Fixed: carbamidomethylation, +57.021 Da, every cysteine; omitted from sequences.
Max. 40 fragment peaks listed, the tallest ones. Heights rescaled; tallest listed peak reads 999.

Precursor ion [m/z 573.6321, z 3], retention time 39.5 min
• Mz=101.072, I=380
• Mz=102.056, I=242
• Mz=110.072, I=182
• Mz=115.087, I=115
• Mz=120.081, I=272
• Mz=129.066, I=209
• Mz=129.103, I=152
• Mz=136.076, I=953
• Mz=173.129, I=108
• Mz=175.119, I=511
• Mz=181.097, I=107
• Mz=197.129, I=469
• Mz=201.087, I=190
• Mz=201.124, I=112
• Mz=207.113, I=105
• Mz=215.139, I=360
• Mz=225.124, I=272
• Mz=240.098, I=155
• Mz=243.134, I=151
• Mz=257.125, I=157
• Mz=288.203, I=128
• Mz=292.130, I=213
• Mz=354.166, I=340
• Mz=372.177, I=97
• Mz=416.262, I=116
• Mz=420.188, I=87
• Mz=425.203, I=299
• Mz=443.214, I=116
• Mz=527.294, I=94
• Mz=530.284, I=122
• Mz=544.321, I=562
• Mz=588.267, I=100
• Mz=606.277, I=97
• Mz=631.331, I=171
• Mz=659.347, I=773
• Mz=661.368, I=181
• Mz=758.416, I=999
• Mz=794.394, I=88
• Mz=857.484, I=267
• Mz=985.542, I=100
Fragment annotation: y1 +R at 175.119, y2 +L at 288.203, y3 +Q at 416.262, y4 +Q at 544.321, y5 +D at 659.347, y6 +V at 758.416, y7 +V at 857.484, y8 +Q at 985.542, b2 +EL at 243.134, b3 +E at 372.177, b4 +A at 443.214, b5 +Y at 606.277, y4-NH3 at 527.294, b2-H2O at 225.124, b3-H2O at 354.166, b4-H2O at 425.203, b5-H2O at 588.267, a1 at 102.056, a2 at 215.139, int EA at 201.087, int QQ at 257.125, int YQ at 292.130, int YQQ at 420.188, imm Q at 101.072, imm Y at 136.076
Hits:
1. ELEAYQQVVDQQLR, very strong
Chemical formula: C74H119N21O26; Monoisotopic mass: 1717.8635 Da; Error: +6.4 ppm; Bond coverage: 12 of 13; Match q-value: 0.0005; Neutral mass: 1717.874 Da

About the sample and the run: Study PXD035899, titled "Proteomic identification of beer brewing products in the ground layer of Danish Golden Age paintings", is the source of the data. Proteolysis: trypsin. Recorded with HCD fragmentation (instrument: Q Exactive HF).